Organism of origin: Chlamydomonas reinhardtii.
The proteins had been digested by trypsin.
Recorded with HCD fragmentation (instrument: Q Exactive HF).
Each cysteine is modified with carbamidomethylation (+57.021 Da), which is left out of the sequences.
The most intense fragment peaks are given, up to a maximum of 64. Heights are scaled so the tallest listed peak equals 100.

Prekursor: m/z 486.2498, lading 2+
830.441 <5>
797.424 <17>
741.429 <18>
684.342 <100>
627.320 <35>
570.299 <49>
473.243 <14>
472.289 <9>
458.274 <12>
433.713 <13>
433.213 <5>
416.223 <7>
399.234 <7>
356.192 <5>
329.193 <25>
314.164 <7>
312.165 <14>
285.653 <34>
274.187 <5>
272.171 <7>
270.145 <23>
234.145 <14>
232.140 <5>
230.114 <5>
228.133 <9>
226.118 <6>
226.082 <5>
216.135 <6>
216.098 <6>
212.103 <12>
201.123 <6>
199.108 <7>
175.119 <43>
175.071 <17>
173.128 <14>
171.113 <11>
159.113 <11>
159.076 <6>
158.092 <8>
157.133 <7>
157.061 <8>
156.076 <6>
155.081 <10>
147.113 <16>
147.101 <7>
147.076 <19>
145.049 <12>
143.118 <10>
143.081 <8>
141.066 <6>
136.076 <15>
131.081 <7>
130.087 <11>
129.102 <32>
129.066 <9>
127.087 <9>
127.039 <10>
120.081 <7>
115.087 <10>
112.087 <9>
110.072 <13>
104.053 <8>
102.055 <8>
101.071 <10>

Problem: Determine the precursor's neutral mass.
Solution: Multiplying (m/z − 1.00728) by 2 gives a neutral mass of 970.485 Da.

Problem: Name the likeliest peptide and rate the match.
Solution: SSLGGPGSPGR
Probability correct: 0.99

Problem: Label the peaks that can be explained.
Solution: imm. R-NH3 = 112.087; internal GP-CO = 127.087; internal LG-CO = 143.118; a2 = 147.076; internal GP = 155.081; b2-H2O = 157.061; y1-NH3 = 158.092; internal LG = 171.113; internal SL-CO = 173.128; b2 = 175.071; y1 = 175.119; internal SL = 201.123; internal GGP = 212.103; internal LGG = 228.133; y2 = 232.140; b3-H2O = 270.145; y6(2+) = 285.653; y3-NH3 = 312.165; y7(2+) = 314.164; y3 = 329.193; y4 = 416.223; y5 = 473.243; y6 = 570.299; y7 = 627.320; y8 = 684.342; y9 = 797.424

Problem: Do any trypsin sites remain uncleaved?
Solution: Zero.